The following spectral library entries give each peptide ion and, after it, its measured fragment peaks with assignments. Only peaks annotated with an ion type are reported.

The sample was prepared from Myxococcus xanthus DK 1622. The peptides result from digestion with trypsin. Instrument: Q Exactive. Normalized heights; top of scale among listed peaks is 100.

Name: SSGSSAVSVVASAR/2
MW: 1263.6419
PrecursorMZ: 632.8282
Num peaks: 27
145.061 8 internal-SG
147.076 15 a2
157.061 14 b2-H2O
159.076 4 internal-SA
171.113 2 internal-AV
175.072 25 b2
175.119 11 y1
214.082 25 b3-H2O
232.093 9 b3
246.157 2 y2
258.144 3 internal-SAV
286.176 2 internal-VSV
301.113 8 b4-H2O
303.129 2 internal-GSSA
319.124 4 b4
333.186 8 y3
404.224 16 y4
459.183 11 b6-H2O
477.195 7 b6
503.293 24 y5
558.254 2 b7-H2O
602.365 20 y6
689.395 100 y7
788.462 61 y8
859.499 34 y9
946.530 34 y10
1090.583 15 y12
Probability correct: 99%